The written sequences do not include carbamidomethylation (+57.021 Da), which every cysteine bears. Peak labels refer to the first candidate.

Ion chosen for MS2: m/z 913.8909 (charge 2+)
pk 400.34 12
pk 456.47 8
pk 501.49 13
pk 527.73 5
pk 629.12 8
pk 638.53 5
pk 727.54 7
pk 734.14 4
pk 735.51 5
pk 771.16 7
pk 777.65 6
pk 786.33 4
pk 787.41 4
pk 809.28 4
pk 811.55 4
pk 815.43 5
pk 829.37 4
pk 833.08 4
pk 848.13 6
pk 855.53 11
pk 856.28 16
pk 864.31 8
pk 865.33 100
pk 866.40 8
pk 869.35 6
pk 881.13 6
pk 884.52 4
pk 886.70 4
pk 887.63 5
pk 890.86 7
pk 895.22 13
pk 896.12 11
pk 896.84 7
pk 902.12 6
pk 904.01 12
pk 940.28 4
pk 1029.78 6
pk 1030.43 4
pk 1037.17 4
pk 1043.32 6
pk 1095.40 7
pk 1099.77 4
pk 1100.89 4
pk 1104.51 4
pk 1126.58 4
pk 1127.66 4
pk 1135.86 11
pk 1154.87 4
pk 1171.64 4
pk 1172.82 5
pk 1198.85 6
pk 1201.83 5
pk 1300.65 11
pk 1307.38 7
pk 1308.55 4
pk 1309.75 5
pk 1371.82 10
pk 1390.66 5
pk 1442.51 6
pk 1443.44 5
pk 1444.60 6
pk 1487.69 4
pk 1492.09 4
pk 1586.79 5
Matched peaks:
456.47: y4+
727.54: y7+
1198.85: y12+
1171.64: b11+
1300.65: b12+
1371.82: b13+
638.53: y6-H2O+
1309.75: y13-H2O+
865.33: parent-H3PO4++
Possible sequences:
1) LQEEEAAEEAAEAAKS[+79.9663]A (0.99)
PTMs: phosphorylation on S16; Theoretical neutral mass: 1825.7619 Da; Bonds covered: 5 of 16; Taxon: Arabidopsis thaliana

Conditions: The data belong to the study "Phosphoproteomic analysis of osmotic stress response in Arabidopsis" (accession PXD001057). The material is from Arabidopsis thaliana. Recorded for this sample: strain: Columbia-0; genotype: wild type; time: 10 d growth, 5 min treatment; medium: modified Murashige and Skoog liquid medium with 1% sucrose; extract: soluble fraction, phosphopeptides enriched by TiO2; fraction: SCX fraction 5. Spectra from LTQ Orbitrap. Fragment tolerance: 0.5 m/z.